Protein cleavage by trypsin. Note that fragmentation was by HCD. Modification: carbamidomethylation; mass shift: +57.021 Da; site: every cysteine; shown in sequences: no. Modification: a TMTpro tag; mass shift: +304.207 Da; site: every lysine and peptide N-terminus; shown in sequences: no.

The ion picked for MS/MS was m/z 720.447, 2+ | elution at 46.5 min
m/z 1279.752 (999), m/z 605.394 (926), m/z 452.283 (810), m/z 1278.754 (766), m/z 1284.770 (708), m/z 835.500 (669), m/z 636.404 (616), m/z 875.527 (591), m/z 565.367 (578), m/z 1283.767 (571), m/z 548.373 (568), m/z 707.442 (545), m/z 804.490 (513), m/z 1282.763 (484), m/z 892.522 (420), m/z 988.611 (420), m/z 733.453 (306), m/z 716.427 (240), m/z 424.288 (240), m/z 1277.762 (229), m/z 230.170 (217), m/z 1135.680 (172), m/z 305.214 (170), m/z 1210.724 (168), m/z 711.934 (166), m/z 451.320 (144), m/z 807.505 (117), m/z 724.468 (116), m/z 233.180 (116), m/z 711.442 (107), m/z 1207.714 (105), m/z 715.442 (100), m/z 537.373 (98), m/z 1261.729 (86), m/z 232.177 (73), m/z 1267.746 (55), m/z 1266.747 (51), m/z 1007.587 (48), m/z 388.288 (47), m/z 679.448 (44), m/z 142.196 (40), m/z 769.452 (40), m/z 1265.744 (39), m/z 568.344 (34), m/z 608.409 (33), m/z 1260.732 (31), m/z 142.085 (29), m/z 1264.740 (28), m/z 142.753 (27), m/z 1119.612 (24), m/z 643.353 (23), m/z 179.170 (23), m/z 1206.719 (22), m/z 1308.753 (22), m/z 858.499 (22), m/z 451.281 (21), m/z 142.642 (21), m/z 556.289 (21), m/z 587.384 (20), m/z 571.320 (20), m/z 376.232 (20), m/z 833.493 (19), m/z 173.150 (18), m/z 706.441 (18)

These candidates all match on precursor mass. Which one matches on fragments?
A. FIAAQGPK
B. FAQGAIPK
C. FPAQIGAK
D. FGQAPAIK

It is A, FIAAQGPK. In terms of matched b and y ions, the counts are 13 for A, 5 for B, 3 for C and 3 for D.

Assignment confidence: 99%
Peak annotations:
305.214 intact tag
424.288 a1
451.320 y1
452.283 b1
537.373 a2
548.373 y2
565.367 b2
587.384 y3-H2O
605.394 y3
608.409 a3
636.404 b3
679.448 a4
707.442 b4
711.442 precursor-H2O++
711.934 precursor-NH3++
715.442 y4-H2O
716.427 y4-NH3
733.453 y4
804.490 y5
807.505 a5
835.500 b5
858.499 y6-NH3
875.527 y6
892.522 b6
988.611 y7